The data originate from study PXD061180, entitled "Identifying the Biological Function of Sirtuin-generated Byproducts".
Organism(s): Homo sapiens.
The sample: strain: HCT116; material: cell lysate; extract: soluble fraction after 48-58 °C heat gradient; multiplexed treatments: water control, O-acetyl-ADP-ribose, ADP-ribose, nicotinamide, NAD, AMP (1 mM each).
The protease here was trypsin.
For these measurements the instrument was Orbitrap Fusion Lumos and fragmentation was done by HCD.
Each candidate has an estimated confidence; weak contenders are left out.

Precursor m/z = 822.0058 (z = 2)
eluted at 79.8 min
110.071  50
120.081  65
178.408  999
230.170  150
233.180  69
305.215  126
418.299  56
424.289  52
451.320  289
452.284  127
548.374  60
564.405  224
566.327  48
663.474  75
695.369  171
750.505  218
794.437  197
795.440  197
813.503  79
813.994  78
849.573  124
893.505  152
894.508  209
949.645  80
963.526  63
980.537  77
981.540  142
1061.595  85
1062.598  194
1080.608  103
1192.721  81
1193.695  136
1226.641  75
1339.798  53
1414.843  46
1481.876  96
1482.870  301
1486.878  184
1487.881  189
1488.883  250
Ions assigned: 120.081: immonium F | 305.215: whole tag | 424.289: a1 | 451.320: y1 | 452.284: b1 | 564.405: y2 | 566.327: b2 | 663.474: y3 | 695.369: b3 | 750.505: y4 | 794.437: b4 | 795.440: b4+i | 849.573: y5 | 893.505: b5 | 980.537: b6 | 1061.595: b7-18
Possible peptides: {"(+304.21)-FNEVVSVLK(+304.21)": "99%"}
Modified residues: a TMTpro tag on the N-terminus and a TMTpro tag on K9; Chemical formula: C64[13C]14H129N13[15N]4O20; Precursor error: +1.2 ppm; Intensity explained: 37%; Bonds covered: 8 of 8; Measured neutral mass: 1641.997 Da